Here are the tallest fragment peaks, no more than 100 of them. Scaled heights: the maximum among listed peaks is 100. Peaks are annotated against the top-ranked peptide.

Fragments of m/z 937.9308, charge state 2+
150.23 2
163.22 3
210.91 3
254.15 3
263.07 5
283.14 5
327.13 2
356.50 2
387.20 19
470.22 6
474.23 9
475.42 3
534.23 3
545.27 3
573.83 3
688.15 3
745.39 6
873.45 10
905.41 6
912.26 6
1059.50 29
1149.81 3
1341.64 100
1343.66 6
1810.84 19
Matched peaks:
ion	m/z
y3 +PDR	387.20
y4 +S	474.23
y5 +A	545.27
y7 +SL	745.39
y9 +GA	873.45
y11 +GE	1059.50
y14 +PGQ	1341.64
b5	534.23
b3-H2O	254.15
b5-CH4SO	470.22
int(DM(+15.99))	263.07
int(PGQ)	283.14
Matches:
1. ASIDM(+15.99)PGQGEGASLASPDR: probable
Elemental formula: C75H123N23O31S; Precursor error: -0.3 ppm; Explained intensity: 76%; Bond coverage: 7 of 18; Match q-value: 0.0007; From protein: Outer membrane protein TolC (SAMN05444388_102476, A0A1M5JCZ8); Neutral mass: 1873.847 Da

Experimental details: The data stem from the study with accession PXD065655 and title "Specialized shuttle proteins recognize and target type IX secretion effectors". The sample was sourced from Flavobacterium johnsoniae. The study asks which PorP/SprF-like shuttle proteins recognize Type B C-terminal domains (CTDs) of type IX secretion substrates in Flavobacterium johnsoniae. Strains producing sfGFP fused to various CTDs, or periplasmic sfGFP as a control, were cross-linked and anti-GFP pull-downs were analysed by label-free quantitative proteomics, with three biological replicates each injected three times. The sample: strain: CJ1827 (streptomycin-resistant derivative of ATCC 17061); material: cell lysate; medium: Casitone Yeast Extract (CYE); extract: anti-GFP co-immunoprecipitation after DSSO cross-linking. Digestion of the proteins employed trypsin. What were the spectra measured on? Q Exactive Plus. The peak lists were processed by MaxQuant, which moves fragments of known charge to their 1+ m/z.